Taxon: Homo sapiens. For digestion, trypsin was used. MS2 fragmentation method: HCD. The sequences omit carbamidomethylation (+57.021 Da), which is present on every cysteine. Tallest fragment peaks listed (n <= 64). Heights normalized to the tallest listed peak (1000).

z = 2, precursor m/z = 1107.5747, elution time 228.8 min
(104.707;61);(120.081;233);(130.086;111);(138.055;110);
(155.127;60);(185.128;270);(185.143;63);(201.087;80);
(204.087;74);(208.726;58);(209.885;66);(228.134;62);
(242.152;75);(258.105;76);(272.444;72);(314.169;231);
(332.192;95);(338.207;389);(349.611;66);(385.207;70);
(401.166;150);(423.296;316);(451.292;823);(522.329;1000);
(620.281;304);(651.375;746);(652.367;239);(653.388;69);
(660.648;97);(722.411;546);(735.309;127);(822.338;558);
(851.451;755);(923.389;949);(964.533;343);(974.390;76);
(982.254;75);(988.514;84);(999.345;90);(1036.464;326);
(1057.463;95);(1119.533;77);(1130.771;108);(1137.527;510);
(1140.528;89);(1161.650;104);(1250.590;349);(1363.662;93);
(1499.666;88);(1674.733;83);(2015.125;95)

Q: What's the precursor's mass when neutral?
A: (m/z − 1.00728) × 2 = 2213.135 Da.

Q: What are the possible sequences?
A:
  [-17.0265]-QLLLAEAELLTLTSDCQNAK - very strong, 99%

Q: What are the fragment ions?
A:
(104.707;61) n/a;(120.081;233) n/a;(130.086;111) y1-NH3;(138.055;110) n/a;
(155.127;60) n/a;(185.128;270) internal LA;(185.143;63) n/a;(201.087;80) internal AE;
(204.087;74) n/a;(208.726;58) n/a;(209.885;66) n/a;(228.134;62) n/a;
(242.152;75) n/a;(258.105;76) n/a;(272.444;72) n/a;(314.169;231) internal LAE;
(332.192;95) y3;(338.207;389) b3;(349.611;66) n/a;(385.207;70) internal LAEA;
(401.166;150) internal AEAE;(423.296;316) a4;(451.292;823) b4;(522.329;1000) b5;
(620.281;304) y5;(651.375;746) b6;(652.367;239) n/a;(653.388;69) n/a;
(660.648;97) n/a;(722.411;546) b7;(735.309;127) y6;(822.338;558) y7;
(851.451;755) b8;(923.389;949) y8;(964.533;343) b9;(974.390;76) n/a;
(982.254;75) n/a;(988.514;84) n/a;(999.345;90) n/a;(1036.464;326) y9;
(1057.463;95) n/a;(1119.533;77) n/a;(1130.771;108) n/a;(1137.527;510) y10;
(1140.528;89) n/a;(1161.650;104) b11-NH3;(1250.590;349) n/a;(1363.662;93) n/a;
(1499.666;88) n/a;(1674.733;83) n/a;(2015.125;95) n/a

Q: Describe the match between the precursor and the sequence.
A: Theoretical m/z = 1107.5698, thus error = +4.5 ppm.